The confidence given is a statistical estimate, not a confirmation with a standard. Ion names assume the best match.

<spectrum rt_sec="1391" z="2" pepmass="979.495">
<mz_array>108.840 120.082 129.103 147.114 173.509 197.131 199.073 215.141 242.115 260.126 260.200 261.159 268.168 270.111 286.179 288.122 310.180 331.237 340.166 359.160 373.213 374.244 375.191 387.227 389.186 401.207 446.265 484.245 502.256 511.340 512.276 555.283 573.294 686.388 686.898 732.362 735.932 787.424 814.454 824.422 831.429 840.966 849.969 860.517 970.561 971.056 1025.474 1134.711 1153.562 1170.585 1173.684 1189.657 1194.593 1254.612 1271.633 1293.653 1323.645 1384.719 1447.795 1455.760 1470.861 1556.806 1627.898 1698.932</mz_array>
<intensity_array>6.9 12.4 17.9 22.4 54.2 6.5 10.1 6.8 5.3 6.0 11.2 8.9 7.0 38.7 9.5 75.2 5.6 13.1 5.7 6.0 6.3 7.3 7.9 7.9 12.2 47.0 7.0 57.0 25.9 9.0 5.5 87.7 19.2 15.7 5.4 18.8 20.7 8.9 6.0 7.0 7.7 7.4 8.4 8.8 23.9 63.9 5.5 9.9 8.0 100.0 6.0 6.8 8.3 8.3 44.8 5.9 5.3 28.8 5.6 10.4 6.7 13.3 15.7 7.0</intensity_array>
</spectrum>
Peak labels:
* 120.082 = imm(F)
* 129.103 = y1-H2O
* 147.114 = y1
* 261.159 = b2
* 310.180 = y2
* 1194.593 = y10
* 1293.653 = y11
First choice: LFQEFVNNDQVNSLYK
Certainty: high
Modifications: none; Share of listed intensity explained: 7%; Backbone bonds with an ion: 5 of 15; Protein match: Mannosyltransferase regulator 4 (MNN4, P36044); Protein's organism: Saccharomyces cerevisiae; Order taken from the database: L1-F2, Q3-F5, N7-L14

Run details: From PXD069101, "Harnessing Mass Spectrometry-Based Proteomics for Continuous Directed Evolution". Species sampled: Saccharomyces cerevisiae. Yeast OrthoRep populations carrying the Arabidopsis methionine synthases AtMS1 or AtMS2 were continuously evolved under rising selenomethionine in methionine-free medium. Label-free untargeted proteomics compared evolved with unevolved (starter) populations of each enzyme to assess target enzyme abundance and host methionine metabolic adaptation. Conditions of this sample: method: nano C18 LC, Orbitrap Fusion DDA, label-free. Proteins were proteolysed with trypsin. The spectra were recorded with HCD fragmentation.